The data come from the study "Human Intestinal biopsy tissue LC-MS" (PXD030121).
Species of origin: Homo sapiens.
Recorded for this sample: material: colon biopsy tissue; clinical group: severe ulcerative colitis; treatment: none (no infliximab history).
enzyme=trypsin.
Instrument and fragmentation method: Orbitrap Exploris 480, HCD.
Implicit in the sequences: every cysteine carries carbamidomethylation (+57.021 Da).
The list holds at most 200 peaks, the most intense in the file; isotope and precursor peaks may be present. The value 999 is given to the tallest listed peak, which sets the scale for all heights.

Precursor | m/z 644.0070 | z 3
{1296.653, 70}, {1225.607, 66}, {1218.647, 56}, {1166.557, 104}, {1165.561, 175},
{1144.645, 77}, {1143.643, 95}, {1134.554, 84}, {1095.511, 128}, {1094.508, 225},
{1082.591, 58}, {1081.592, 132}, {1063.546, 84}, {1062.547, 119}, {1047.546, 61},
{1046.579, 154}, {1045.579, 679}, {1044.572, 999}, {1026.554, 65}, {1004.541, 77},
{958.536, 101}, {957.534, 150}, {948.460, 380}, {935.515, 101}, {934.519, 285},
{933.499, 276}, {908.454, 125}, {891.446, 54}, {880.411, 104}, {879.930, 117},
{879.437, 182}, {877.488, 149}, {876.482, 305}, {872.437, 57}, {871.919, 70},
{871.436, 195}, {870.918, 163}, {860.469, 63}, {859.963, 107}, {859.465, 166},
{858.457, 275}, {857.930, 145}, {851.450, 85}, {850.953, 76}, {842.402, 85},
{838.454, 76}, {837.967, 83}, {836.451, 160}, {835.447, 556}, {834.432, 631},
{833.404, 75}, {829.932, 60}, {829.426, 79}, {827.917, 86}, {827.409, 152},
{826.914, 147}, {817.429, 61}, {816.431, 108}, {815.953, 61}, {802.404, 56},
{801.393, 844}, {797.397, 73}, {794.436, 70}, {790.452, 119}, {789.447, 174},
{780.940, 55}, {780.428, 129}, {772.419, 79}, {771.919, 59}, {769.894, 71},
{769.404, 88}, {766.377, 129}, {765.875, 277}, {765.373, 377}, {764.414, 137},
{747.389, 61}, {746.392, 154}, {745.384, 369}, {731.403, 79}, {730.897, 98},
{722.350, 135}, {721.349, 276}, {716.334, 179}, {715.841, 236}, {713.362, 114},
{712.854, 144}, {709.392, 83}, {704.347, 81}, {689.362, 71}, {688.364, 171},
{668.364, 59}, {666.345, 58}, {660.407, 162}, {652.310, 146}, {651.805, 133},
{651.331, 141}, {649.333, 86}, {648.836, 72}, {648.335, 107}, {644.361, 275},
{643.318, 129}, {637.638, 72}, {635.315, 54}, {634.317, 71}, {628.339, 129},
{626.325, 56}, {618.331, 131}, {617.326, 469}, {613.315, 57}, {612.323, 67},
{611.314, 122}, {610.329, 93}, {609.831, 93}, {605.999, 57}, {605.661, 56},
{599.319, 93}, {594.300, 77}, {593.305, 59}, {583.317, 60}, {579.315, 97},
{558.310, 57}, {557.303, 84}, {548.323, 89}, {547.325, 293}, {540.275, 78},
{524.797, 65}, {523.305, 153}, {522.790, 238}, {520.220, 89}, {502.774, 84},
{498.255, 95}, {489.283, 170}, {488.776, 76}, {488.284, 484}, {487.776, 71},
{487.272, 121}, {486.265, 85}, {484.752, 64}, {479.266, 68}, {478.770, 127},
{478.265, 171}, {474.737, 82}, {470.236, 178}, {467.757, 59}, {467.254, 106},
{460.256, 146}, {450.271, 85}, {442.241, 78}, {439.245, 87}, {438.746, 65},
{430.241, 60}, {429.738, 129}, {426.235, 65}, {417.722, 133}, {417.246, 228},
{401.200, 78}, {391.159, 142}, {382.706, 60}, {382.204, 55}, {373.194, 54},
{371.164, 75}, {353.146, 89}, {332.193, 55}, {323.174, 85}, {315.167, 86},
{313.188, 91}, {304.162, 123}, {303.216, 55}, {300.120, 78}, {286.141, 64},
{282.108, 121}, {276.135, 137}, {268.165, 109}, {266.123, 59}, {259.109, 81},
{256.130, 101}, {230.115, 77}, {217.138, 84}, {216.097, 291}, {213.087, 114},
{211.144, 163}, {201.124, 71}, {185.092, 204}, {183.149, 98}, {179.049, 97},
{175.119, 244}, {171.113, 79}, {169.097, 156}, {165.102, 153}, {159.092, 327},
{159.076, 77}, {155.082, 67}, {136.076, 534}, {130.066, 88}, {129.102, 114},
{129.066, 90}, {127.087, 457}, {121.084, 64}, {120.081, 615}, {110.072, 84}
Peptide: DPSAVAK(carb)HFVALSTNTTK, 0.40
Neutral mass: 1928.999 Da
What each peak is: immonium H 110.07, immonium F 120.08, immonium F 13C 121.08, y1-H2O 129.10, a2 185.09, b2 213.09, b3-H2O 282.11, b3 300.12, b4-H2O 353.15, y7++ 382.71, y17+++ 605.66, y17+++ 13C 606.00, y11++ 609.83, y11++ 13C 610.33, y6 651.33, y13++ 730.90, y13++ 13C 731.40, y7 764.41, y14-NH3++ 771.92, y14-NH3++ 13C 772.42, y14++ 780.43, y15++ 815.95, b16-NH3++ 833.40, y8 835.45, y8 13C 836.45, y16-NH3++ 850.95, y16-NH3++ 13C 851.45, y9 934.52, y9 13C 935.52, y10 1081.59, y10 13C 1082.59, y11 1218.65